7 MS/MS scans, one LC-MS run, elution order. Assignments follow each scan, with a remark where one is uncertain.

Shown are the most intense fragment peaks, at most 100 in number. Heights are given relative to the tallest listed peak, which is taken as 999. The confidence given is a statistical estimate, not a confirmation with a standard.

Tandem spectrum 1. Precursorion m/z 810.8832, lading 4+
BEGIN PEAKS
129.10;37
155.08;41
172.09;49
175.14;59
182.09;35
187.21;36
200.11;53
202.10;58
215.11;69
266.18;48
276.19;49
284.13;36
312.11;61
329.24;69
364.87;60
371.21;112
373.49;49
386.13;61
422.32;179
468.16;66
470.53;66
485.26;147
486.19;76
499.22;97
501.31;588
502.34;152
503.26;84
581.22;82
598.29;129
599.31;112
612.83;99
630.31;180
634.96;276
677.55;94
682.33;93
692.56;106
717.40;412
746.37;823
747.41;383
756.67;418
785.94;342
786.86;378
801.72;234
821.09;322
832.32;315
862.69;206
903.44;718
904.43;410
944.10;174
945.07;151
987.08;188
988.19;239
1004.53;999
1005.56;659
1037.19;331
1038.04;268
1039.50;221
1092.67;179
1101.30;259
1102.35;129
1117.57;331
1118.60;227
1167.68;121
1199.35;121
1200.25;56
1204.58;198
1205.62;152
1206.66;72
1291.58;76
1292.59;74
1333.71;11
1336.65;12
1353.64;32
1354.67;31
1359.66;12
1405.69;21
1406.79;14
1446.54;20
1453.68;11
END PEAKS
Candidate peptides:
1. RPQYSNPPVQGEVM(+15.99)EGADNQ(+0.98)GAGEQGRPVR	0.20
2. RPQYSNPPVQGEVM(+15.99)EGADN(+0.98)QGAGEQGRPVR	0.20
3. RPQYSNPPVQ(+0.98)GEVM(+15.99)EGADNQGAGEQGRPVR	0.20
4. RPQYSNPPVQGEVM(+15.99)EGADNQGAGEQ(+0.98)GRPVR	0.05
5. something unlisted	0.35
Interpreted peaks for the first candidate: 746.37 b6, 756.67 y15(2+), 747.41 b6 isotope, 1037.19 y20(2+), 821.09 y16(2+), 1101.30 y21(2+), 1039.50 b9, 630.31 y18(3+), 422.32 b7(2+), 1092.67 y21-H2O(2+), 485.26 y9(2+), 1199.35 y23(2+), 1167.68 b10, 371.21 y3, 612.83 b11(2+), 677.55 b12(2+), 175.14 y1, 129.10 a1, 1353.64 b12, 1354.67 b12 isotope

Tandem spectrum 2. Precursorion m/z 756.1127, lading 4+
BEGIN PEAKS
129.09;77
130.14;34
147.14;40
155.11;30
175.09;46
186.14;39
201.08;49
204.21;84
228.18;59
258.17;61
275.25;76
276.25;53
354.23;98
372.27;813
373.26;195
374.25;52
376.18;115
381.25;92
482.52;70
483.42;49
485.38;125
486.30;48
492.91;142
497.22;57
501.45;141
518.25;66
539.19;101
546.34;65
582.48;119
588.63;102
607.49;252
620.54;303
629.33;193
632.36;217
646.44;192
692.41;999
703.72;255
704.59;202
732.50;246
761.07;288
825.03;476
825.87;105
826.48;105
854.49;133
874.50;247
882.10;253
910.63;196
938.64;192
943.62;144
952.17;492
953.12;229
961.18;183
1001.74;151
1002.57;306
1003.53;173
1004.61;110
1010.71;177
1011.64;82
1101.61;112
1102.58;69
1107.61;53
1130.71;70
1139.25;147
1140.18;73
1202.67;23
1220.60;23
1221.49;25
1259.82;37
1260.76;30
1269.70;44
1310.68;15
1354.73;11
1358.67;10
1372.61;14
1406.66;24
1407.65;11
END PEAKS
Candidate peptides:
1. GRGGPPGQFHDNAN(+0.98)GGQNGTVQEIM(+15.99)IPAGK	0.75
2. GRGGPPGQFHDN(+0.98)ANGGQNGTVQEIM(+15.99)IPAGK	0.10
3. something unlisted	0.15
Interpreted peaks for the first candidate: 372.27 y4, 952.17 b20-H2O(2+), 825.03 b17(2+), 1002.57 y9, 761.07 b16(2+), 703.72 b14(2+), 882.10 b18(2+), 607.49 b19(3+), 874.50 y8, 732.50 b15(2+), 632.36 y6, 910.63 b19(2+), 373.26 y4 isotope, 646.44 b13(2+), 961.18 b20(2+), 1010.71 b21(2+), 1003.53 y9 isotope, 1001.74 b21-H2O(2+), 1139.25 b23(2+), 854.49 b9, 485.38 y5, 1101.61 y10, 826.48 a9, 588.63 b18(3+), 354.23 b8(2+) or y4-H2O, 204.21 y2, 129.09 y1-H2O, 275.25 y3, 1102.58 y10 isotope, 258.17 y3-NH3, 486.30 y5 isotope, 147.14 y1, 1259.82 y12, 1260.76 y12 isotope, 1406.66 b14, 1220.60 b12, 1407.65 b14 isotope

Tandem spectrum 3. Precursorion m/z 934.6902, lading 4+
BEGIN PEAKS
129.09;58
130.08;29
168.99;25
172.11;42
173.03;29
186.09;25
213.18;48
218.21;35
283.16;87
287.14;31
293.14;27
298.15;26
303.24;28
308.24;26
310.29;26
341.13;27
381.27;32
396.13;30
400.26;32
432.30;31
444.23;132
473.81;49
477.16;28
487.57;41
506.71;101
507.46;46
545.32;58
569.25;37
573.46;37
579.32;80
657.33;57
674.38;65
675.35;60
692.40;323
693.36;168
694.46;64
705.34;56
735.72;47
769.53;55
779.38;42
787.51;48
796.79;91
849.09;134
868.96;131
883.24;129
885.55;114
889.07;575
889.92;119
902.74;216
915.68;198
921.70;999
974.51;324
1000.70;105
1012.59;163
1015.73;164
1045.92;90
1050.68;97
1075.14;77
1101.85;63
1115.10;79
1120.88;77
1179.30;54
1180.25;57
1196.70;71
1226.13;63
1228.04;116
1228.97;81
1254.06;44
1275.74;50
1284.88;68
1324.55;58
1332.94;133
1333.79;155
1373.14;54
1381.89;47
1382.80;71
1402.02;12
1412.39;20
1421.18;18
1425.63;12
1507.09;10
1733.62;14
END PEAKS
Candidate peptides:
1. TGKEYIPGQPPLSQSSDSS(+79.97)PTRNSEPAGLETPEAK	0.55
2. TGKEYIPGQPPLSQSSDSSPTRNS(+79.97)EPAGLETPEAK	0.25
3. something unlisted	0.20
Interpreted peaks for the first candidate: 921.70 y26(3+), 889.07 y25(3+) or y26-H3PO4(3+), 974.51 b9, 692.40 b6, 915.68 y9 or y26-H2O(3+), 693.36 b6 isotope, 1015.73 y29(3+) or b29-H2O(3+), 1012.59 y10, 849.09 y16(2+), 1332.94 y26-H3PO4(2+) or y25(2+), 444.23 y4, 883.24 y25-H2O(3+) or y17-H3PO4(2+), 1228.04 y23(2+), 506.71 y10(2+), 579.32 b5, 545.32 y5, 129.09 y1-H2O, 657.33 y6-NH3, 769.53 y7-H2O, 1179.30 y23-H3PO4(2+), 1275.74 y24-H2O(2+), 787.51 y7, 1381.89 y26(2+), 218.21 y2, 287.14 b3

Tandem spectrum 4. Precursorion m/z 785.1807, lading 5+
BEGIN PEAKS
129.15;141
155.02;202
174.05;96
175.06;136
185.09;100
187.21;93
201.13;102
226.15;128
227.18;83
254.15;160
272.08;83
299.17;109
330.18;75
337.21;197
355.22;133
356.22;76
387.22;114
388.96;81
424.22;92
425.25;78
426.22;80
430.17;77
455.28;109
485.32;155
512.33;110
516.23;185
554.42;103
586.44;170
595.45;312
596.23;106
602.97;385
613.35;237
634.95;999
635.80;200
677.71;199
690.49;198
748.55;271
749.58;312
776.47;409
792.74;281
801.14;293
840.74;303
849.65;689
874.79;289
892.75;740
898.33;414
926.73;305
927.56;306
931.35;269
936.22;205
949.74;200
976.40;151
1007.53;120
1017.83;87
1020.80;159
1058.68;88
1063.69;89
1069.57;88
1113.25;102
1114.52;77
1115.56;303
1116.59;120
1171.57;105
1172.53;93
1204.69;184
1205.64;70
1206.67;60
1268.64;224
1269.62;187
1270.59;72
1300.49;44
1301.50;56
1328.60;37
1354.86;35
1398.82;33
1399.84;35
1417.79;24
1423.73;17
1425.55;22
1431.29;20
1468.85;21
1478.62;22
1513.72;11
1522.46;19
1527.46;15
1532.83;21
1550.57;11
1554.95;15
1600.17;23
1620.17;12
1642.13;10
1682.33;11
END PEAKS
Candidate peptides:
1. NSPVTKT(+79.97)PPRDLPTIPGVTSPSSDEPPM(+15.99)EASQSHLR	0.65
2. NSPVT(+79.97)KTPPRDLPTIPGVTSPSSDEPPM(+15.99)EASQSHLR	0.15
3. NS(+79.97)PVTKTPPRDLPTIPGVTSPSSDEPPM(+15.99)EASQSHLR	0.05
4. NSPVTKTPPRDLPT(+79.97)IPGVTSPSSDEPPM(+15.99)EASQSHLR	0.05
Interpreted peaks for the first candidate: 634.95 y11(2+), 892.75 y16(2+), 849.65 b15(2+), 898.33 b16(2+), 927.56 y8, 926.73 b17(2+), 792.74 b14(2+), 1268.64 y11, 936.22 y17(2+), 1269.62 y11 isotope, 586.44 y10(2+), 976.40 b18(2+), 175.06 y1, 512.33 y4, 299.17 b3, 1171.57 y10, 1113.25 y21(2+) or b22-H3PO4(2+), 185.09 b2-NH3, 174.05 a2, 1172.53 y10 isotope, 1069.57 b21-H3PO4(2+), 1513.72 b29-H3PO4(2+)

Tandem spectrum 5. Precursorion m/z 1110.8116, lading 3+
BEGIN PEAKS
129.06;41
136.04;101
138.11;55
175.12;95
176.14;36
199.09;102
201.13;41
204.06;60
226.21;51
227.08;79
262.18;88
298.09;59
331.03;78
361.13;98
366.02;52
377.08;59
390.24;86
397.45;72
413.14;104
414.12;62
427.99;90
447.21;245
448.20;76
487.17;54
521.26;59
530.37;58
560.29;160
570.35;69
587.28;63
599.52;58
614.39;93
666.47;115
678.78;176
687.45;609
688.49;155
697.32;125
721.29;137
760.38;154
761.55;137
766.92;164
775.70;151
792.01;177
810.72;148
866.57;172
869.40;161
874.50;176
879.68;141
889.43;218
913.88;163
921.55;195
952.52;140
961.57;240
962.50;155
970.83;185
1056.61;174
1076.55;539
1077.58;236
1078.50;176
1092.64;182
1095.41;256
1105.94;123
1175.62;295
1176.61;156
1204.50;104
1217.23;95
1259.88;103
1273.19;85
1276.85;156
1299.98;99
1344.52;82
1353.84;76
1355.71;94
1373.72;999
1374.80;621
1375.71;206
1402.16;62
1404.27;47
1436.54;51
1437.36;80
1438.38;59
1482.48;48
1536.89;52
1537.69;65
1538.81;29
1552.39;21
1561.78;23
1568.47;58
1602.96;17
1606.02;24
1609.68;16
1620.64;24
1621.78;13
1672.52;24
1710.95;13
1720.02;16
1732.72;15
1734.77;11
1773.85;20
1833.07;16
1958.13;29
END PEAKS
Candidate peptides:
1. SGM(+15.99)S(+79.97)PEQSRFQSDSSSYPTVDSNSLLGQSR	0.75
2. S(+79.97)GM(+15.99)SPEQSRFQSDSSSYPTVDSNSLLGQSR	0.15
Interpreted peaks for the first candidate: 1373.72 y13, 1374.80 y13 isotope, 687.45 y13(2+), 1076.55 y10, 1175.62 y11, 447.21 y4, 961.57 y9, 1077.58 y10 isotope, 970.83 b17-NH3(2+) or b17-H2O(2+), 874.50 y8, 560.29 y5, 1176.61 y11 isotope, 962.50 y9 isotope, 760.38 y7, 810.72 b14(2+), 666.47 b11(2+), 1259.88 y23(2+), 136.04 immonium Y, 361.13 b4-H3PO4, 175.12 y1, 1355.71 y13-H2O, 262.18 y2, 390.24 y3, 448.20 y4 isotope, 587.28 b6-H3PO4, 1536.89 y14, 1620.64 b14, 1609.68 b15-H3PO4, 1621.78 b14 isotope, 1710.95 y16

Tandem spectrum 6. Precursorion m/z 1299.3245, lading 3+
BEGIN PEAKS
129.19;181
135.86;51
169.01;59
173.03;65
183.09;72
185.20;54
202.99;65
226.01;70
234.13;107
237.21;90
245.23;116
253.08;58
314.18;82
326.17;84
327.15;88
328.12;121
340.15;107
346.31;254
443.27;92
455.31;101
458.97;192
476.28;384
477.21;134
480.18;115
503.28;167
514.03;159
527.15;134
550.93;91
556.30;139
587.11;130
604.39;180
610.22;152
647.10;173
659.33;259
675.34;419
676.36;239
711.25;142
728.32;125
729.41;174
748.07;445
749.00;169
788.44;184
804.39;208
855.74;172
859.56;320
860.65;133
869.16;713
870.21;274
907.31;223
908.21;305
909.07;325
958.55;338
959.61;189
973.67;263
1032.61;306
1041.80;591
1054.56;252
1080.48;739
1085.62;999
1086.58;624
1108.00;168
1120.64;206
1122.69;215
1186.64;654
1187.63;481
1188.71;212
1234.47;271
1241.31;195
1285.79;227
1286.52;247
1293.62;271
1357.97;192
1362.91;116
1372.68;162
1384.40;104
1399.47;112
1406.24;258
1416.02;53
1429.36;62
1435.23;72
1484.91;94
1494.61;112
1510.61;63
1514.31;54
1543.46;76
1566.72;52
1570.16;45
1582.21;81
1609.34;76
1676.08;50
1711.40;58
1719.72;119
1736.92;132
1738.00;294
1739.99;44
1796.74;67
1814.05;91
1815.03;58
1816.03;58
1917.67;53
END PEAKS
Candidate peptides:
1. SSVKTPKPVEPAASDLEPFTPTDQSVTPEAIAQGGQSK with an M+1 precursor	0.55
2. SSVKTPKPVEPAASDLEPFTPTDQ(+0.98)SVTPEAIAQGGQSK	0.30
3. something unlisted	0.15
Interpreted peaks for the first candidate: 1085.62 y11, 1080.48 y21(2+), 869.16 b17(2+), 1186.64 y12, 1086.58 y11 isotope, 1041.80 b20(2+), 1187.63 y12 isotope, 748.07 b15(2+), 675.34 y7, 476.28 y5, 859.56 y9, 1032.61 b20-H2O(2+), 676.36 y7 isotope, 1285.79 y13, 1122.69 a11, 804.39 b16(2+), 1241.31 y36(3+), 788.44 y8, 604.39 y6, 647.10 b13(2+), 503.28 b5, 1372.68 y14, 477.21 y5 isotope, 860.65 y9 isotope, 1736.92 b17, 728.32 b7, 234.13 y2, 1814.05 y18, 1815.03 y18 isotope

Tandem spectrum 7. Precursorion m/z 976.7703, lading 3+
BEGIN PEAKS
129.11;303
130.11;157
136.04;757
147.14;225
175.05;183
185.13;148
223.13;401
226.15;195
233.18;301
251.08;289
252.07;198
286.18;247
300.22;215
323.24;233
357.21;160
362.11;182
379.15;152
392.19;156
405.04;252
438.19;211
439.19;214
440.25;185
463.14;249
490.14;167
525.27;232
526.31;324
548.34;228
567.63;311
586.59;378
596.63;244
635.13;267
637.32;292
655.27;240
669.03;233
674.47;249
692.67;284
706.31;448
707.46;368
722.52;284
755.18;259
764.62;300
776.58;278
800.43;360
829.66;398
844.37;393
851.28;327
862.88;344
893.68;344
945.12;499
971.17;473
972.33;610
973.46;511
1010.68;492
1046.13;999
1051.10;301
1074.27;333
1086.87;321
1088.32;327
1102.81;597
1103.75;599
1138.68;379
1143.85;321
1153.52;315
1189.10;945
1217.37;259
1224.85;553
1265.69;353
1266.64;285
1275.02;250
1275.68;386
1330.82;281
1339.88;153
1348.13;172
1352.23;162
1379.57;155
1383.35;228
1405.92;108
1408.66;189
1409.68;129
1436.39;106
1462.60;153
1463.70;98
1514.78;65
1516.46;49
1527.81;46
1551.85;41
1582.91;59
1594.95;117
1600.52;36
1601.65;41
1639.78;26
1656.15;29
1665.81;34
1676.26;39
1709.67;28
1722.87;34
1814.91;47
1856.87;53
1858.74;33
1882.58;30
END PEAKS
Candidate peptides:
1. YSETATAIAYEQ(+0.98)HGFFEQAQESYEK	0.35
2. YSETATAIAYEQHGFFEQ(+0.98)AQESYEK	0.25
3. YSETATAIAYEQHGFFEQAQ(+0.98)ESYEK	0.15
4. YSETATAIAYEQHGFFEQAQESYEK with an M+1 precursor	0.10
5. something unlisted	0.15
Interpreted peaks for the first candidate: 1189.10 y20(2+), 136.04 immonium Y, 1102.81 y18(2+), 1224.85 y21(2+), 1010.68 y16(2+), 971.17 p-H2O(3+), 706.31 b7-H2O, 223.13 a2, 1138.68 y19(2+), 800.43 y13(2+), 893.68 y23(3+), 526.31 y4, 129.11 y1-H2O, 233.18 b2-H2O, 637.32 y5-H2O, 251.08 b2, 1330.82 y23-H2O(2+), 635.13 b6-H2O, 1275.02 y22(2+), 463.14 b4-H2O, 674.47 y16(3+), 655.27 y5, 1383.35 y24(2+), 147.14 y1, 439.19 y3, 362.11 b3-H2O, 392.19 y6(2+), 1462.60 y12, 1339.88 y23(2+), 1463.70 y12 isotope

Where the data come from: The sample under study is from Homo sapiens. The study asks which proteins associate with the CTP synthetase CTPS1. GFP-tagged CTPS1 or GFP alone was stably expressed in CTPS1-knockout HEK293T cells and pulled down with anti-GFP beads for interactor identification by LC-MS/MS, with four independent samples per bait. Proteolytic enzyme: trypsin. Measured on Orbitrap Fusion (HCD). Low-resolution MS/MS; allow 0.5 m/z on fragment masses.